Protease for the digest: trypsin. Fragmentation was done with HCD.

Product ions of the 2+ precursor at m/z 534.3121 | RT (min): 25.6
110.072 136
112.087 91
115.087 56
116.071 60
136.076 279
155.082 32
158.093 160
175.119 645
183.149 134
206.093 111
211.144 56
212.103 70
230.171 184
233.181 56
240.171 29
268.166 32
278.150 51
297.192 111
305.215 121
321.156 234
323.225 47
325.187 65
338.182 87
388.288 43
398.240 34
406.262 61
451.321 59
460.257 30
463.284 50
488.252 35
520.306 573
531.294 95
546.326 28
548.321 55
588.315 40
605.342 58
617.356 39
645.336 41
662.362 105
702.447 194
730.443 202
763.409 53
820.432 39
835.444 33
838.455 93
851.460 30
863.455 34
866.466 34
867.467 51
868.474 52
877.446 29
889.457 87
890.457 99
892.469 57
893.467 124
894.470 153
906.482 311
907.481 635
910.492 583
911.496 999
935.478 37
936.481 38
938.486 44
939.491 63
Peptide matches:
- [TMTpro]-TGGPIYR (prob. 50%)
- [TMTpro]-TGGPLYR (prob. 50%)
Leucine and isoleucine cannot be told apart here.
Measured neutral mass: 1066.610 Da
Annotated peaks (best match):
* 175.119 = y(1)
* 520.306 = b(3)
* 136.076 = imm. Y
* 321.156 = y(2)-NH3
* 730.443 = b(5)
* 702.447 = a(5)
* 158.093 = y(1)-NH3
* 305.215 = whole tag
* 662.362 = y(6)
* 531.294 = y(4)-NH3
* 112.087 = imm. R-NH3
* 338.182 = y(2)
* 212.103 = internal GGP
* 325.187 = internal GGPI
* 406.262 = b(1)
* 605.342 = y(5)
* 548.321 = y(4)
* 463.284 = b(2)
* 645.336 = y(6)-NH3
* 588.315 = y(5)-NH3
* 617.356 = b(4)
* 268.166 = internal GPI